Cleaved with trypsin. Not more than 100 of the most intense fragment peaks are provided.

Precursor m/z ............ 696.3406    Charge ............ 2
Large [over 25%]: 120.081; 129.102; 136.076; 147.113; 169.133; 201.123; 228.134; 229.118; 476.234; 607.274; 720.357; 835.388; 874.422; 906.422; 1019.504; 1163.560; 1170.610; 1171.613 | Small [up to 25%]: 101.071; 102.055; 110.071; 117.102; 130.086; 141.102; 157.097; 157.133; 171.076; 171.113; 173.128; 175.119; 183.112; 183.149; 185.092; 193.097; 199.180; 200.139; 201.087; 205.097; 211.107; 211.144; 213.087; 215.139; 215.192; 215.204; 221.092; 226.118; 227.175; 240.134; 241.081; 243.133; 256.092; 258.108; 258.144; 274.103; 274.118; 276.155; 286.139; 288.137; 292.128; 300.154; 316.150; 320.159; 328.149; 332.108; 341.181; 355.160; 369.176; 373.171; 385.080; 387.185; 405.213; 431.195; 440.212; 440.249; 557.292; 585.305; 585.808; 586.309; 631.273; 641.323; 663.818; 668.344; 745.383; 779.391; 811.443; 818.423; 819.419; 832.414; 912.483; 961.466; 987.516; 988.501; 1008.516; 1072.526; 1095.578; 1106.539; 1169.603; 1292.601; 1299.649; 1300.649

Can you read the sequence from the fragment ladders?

With m/z 696.3406 and charge 2+, the precursor has a neutral mass of 1390.667 Da.

We read the y series from the C-terminus, starting from water plus a proton (19.018):
y1 147.113: +128.095 = K
y2 276.155: +129.042 = E
y4 476.234: +200.079 = a mass that would fit A + E
y5 607.274: +131.040 = M
y6 720.357: +113.083 = L/I
y7 835.388: +115.031 = D
y8 906.422: +71.034 = A
y9 1019.504: +113.082 = L/I
y10 1106.539: +87.035 = S
y11 1163.560: +57.021 = G
y12 1292.601: +129.041 = E
Delta (MH+ - last y): 99.07 = V

b ions, from the N-terminus, starting at a proton (1.007):
b2 229.118: +228.111 = a mass that would fit D + L/I, or E + V, or M + P
b3 286.139: +57.021 = G
b4 373.171: +87.032 = S
b6 557.292: +184.121 = a mass that would fit A + L/I

From these steps alone: VEGSLADLM[200.079]EK. Any L could be I.

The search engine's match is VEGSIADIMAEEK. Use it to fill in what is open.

- AE: calculated 200.080, observed 200.079
Whole peptide: calculated 1390.665 Da, measured 1390.667.

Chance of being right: 0.99
Labelled peaks:
147.113: y1+
276.155: y2+
476.234: y4+
607.274: y5+
720.357: y6+
835.388: y7+
906.422: y8+
1019.504: y9+
1106.539: y10+
1163.560: y11+
1292.601: y12+
229.118: b2+
286.139: b3+
373.171: b4+
557.292: b6+
129.102: y1-H2O+
130.086: y1-NH3+
387.185: y3-H2O+
211.107: b2-H2O+
355.160: b4-H2O+
201.123: a2+
258.144: a3+
256.092: int EGS-H2O
274.103: int EGS
300.154: int IAD
431.195: int ADIM
102.055: Imm-E